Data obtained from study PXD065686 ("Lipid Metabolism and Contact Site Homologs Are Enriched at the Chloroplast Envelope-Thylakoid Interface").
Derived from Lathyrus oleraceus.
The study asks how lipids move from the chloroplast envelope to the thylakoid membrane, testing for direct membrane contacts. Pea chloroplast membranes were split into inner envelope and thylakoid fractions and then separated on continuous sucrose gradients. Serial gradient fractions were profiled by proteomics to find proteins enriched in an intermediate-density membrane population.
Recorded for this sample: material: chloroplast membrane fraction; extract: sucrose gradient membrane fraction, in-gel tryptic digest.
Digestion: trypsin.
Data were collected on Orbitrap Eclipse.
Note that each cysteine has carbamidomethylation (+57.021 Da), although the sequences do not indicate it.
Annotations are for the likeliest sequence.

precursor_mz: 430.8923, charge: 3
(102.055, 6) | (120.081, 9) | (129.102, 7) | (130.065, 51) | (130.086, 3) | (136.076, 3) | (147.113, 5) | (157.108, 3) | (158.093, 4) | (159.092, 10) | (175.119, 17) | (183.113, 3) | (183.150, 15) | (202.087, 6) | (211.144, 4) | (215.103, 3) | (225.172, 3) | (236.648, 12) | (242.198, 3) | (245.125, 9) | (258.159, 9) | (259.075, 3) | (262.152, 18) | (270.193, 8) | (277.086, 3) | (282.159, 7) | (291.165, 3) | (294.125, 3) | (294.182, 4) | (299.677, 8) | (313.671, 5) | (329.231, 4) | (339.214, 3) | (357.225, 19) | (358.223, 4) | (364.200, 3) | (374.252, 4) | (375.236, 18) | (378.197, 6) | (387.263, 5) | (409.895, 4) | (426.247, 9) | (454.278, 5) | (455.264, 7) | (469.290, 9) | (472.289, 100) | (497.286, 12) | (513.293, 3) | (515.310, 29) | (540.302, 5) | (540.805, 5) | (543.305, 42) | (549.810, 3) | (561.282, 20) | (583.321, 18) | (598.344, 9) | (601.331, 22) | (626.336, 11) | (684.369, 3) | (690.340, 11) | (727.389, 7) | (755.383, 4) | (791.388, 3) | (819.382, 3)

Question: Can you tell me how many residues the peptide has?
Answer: Its length is 10 residues.

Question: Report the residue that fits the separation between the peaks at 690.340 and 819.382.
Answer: That is a gap of 129.042, so it matches glutamate (E) (residue mass 129.043).

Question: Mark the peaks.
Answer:
472.289,y4
543.305,b4
515.310,a4
601.331,y5
357.225,b3
375.236,y3
583.321,y5-H2O
262.152,y2
175.119,y1
183.150,PI-CO internal
236.648,y4^2+
690.340,b5
159.092,immonium W
245.125,y2-NH3
270.193,b2
455.264,y4-NH3
102.055,immonium E
454.278,y4-H2O
158.093,y1-NH3
329.231,a3
755.383,b6-CH4SO
211.144,PI internal
277.086,M(ox)E internal
339.214,b3-H2O
157.108,y1-H2O
791.388,a6
259.075,M(ox)E-H2O internal
242.198,a2
819.382,b6
684.369,y6-CH4SO

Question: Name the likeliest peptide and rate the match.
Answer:
1. RLSWM(ox)EPISR | 99%